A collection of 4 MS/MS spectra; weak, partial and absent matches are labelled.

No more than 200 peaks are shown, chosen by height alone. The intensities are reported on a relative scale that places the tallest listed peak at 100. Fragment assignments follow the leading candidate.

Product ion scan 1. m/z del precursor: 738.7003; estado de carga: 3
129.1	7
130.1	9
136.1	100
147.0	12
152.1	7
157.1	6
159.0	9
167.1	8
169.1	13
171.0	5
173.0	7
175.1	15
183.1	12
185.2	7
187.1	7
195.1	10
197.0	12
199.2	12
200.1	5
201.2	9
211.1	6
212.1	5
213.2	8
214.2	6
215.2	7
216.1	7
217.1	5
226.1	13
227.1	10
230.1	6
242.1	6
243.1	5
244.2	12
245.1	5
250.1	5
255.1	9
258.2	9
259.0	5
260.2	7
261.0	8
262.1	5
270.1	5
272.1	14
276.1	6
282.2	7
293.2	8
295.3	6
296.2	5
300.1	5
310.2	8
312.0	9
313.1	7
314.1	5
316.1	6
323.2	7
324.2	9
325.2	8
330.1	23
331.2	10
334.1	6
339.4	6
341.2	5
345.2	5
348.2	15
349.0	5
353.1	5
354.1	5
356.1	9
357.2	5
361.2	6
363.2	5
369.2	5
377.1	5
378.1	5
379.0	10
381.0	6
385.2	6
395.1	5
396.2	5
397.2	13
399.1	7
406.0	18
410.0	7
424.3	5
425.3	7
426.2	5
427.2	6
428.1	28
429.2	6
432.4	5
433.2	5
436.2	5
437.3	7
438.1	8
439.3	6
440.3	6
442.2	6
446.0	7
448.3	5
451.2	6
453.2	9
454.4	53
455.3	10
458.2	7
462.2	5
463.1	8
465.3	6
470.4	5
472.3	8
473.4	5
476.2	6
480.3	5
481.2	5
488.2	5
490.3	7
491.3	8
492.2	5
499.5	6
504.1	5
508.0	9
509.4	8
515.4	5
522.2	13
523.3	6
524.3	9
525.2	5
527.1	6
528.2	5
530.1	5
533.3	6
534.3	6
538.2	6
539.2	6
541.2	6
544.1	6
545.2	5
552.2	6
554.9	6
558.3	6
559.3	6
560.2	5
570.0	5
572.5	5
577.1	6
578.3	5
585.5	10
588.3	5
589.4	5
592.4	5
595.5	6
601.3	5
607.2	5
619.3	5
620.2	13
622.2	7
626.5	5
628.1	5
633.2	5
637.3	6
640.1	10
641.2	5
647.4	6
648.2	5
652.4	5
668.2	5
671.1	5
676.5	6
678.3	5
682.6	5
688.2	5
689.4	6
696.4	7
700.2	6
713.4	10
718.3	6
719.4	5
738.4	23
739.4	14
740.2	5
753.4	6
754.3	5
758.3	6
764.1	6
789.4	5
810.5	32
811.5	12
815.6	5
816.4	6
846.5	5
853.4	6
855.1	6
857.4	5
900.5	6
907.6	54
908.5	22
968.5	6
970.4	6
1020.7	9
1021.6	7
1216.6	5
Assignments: 175.1 [y1], 272.1 [y2], 472.3 [y4], 585.5 [y5], 293.2 [y5²⁺], 713.4 [y6], 810.5 [y7], 406.0 [y7²⁺], 907.6 [y8], 454.4 [y8²⁺], 1020.7 [y9], 216.1 [b2], 136.1 [Imm-Y], 811.5 [y7 iso1], 908.5 [y8 iso1], 1021.6 [y9 iso1]
Putative peptide: QSYPS[Phospho]PEEPVLPPQLSLPR
Probability: 85%
Next best: QS[Phospho]YPSPEEPVLPPQLSLPR 5%
Calculated mass: 2213.0770 Da
Share of listed intensity explained: 23%
Source protein: KN motif and ankyrin repeat domain-containing protein 4 (Kank4, Q6P9J5)
Protein positions: 466-484
Taxon: Mus musculus

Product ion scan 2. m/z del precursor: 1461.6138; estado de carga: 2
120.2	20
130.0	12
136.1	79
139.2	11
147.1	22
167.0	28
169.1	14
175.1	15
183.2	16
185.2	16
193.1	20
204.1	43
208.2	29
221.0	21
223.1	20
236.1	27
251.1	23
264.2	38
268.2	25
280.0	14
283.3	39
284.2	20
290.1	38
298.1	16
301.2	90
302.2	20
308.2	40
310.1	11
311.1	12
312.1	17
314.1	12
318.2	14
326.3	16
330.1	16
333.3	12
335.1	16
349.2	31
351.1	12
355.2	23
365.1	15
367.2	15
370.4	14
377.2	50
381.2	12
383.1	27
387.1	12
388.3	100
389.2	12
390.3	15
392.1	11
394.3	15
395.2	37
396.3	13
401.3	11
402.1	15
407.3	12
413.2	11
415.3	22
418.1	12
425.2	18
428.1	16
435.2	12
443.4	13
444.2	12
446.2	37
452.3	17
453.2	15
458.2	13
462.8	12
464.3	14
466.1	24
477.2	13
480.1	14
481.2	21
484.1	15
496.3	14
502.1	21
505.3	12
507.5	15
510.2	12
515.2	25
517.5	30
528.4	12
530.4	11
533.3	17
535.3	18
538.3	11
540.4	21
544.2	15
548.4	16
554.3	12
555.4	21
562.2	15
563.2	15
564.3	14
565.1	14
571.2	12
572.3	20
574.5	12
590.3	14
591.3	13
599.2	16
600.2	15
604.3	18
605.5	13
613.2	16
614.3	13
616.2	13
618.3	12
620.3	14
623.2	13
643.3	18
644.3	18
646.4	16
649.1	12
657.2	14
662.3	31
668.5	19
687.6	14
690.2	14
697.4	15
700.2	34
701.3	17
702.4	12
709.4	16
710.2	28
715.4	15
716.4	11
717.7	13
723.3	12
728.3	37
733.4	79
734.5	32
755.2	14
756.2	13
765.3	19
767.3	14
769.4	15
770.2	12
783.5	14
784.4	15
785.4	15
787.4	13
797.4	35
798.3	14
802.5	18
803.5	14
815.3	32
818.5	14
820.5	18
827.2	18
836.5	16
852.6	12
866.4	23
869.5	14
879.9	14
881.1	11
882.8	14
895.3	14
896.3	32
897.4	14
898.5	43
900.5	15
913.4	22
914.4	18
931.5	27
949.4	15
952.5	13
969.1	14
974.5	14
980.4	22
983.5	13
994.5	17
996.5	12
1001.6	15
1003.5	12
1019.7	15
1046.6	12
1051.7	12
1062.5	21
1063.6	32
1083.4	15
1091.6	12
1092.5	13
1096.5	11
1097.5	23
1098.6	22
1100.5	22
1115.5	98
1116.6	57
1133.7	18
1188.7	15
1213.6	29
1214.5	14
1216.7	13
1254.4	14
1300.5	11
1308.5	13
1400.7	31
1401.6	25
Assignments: 147.1 [y1], 204.1 [y2], 301.2 [y3], 388.3 [y4], 535.3 [y5], 733.4 [y7], 820.5 [y8], 1133.7 [y11], 308.2 [b3], 618.3 [b5], 283.3 [y3-H2O], 715.4 [y7-H2O], 802.5 [y8-H2O], 931.5 [y9-H2O], 290.1 [b3-H2O], 193.1 [a2], 136.1 [Imm-Y], 389.2 [y4 iso1], 734.5 [y7 iso1]
Putative peptide: GYSYFTGSS[Phospho]PPLS[Phospho]PSTPSESPTFSPGK
Probability: 15%
Next best: GYSYFTGSSPPLS[Phospho]PSTPS[Phospho]ESPTFSPGK 10%; GYSYFTGS[Phospho]S[Phospho]PPLSPSTPSESPTFSPGK 5%; GYSYFTGSS[Phospho]PPLSPSTPS[Phospho]ESPTFSPGK 5%

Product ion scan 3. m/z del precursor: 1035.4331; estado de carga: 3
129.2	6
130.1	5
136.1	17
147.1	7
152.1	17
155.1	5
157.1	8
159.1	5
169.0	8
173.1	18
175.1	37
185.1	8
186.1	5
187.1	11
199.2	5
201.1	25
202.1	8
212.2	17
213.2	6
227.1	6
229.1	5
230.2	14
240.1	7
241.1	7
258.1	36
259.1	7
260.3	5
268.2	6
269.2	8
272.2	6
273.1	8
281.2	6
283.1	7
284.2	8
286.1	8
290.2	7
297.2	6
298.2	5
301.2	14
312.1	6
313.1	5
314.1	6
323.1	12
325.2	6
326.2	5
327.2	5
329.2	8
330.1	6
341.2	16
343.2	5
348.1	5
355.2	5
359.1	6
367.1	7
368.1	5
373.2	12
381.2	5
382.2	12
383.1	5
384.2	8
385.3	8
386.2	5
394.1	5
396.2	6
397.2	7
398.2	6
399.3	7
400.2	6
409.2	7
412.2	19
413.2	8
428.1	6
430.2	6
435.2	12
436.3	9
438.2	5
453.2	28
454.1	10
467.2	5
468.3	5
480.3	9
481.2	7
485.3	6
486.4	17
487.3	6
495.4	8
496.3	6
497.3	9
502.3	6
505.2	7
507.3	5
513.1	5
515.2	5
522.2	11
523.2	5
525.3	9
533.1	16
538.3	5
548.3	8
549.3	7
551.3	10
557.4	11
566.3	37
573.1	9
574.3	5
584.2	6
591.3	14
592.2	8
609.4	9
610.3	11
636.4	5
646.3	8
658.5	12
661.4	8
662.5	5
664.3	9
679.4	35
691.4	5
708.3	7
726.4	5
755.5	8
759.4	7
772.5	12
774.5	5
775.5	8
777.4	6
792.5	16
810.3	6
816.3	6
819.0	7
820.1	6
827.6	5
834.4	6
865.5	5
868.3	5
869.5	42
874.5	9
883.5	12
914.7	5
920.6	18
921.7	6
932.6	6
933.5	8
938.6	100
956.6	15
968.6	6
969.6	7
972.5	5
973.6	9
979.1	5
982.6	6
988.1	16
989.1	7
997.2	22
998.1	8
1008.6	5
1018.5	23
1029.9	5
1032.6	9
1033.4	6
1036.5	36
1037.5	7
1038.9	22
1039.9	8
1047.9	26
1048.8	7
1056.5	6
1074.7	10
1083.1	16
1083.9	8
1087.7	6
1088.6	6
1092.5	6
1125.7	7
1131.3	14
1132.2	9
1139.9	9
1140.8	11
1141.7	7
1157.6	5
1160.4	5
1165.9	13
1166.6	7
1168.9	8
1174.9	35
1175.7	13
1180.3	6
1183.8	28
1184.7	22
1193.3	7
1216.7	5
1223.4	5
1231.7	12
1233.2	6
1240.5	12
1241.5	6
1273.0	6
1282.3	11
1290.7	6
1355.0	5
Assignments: no assignments
Putative peptide: none found

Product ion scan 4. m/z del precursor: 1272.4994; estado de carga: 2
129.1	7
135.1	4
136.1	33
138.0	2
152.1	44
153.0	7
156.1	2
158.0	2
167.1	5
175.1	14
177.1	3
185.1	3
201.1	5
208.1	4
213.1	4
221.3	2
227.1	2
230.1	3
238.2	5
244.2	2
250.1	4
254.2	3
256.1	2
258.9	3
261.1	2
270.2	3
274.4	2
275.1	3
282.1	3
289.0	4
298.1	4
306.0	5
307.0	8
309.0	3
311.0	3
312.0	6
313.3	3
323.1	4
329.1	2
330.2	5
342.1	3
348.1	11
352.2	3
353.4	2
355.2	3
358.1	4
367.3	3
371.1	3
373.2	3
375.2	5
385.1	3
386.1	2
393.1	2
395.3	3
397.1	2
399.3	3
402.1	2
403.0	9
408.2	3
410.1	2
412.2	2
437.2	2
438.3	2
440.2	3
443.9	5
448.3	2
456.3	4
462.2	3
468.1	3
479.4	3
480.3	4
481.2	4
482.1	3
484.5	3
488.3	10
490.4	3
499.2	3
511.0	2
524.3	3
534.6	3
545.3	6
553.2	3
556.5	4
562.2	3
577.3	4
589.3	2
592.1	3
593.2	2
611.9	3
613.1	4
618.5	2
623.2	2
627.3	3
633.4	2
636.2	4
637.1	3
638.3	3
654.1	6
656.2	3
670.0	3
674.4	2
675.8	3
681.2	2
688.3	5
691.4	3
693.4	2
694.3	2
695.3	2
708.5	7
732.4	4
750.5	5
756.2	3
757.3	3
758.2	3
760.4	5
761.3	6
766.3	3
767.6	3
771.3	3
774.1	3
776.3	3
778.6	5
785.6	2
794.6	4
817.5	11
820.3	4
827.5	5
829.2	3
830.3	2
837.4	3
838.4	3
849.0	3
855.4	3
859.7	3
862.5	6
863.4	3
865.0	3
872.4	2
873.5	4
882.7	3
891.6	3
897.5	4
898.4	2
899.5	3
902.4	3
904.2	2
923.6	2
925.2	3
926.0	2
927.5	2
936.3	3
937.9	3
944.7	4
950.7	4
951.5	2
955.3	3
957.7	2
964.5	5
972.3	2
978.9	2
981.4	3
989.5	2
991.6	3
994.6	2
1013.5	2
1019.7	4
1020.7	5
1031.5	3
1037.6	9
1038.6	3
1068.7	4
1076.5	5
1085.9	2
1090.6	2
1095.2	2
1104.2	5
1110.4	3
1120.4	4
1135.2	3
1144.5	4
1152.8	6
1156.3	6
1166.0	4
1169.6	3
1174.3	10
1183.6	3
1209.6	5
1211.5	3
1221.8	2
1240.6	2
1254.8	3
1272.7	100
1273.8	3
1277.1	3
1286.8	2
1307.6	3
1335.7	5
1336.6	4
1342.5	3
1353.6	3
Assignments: no assignments
Putative peptide: no confident match

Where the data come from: Organism(s): Mus musculus. Instrument = Orbitrap Fusion Lumos. Fragment tolerance: 0.5 m/z.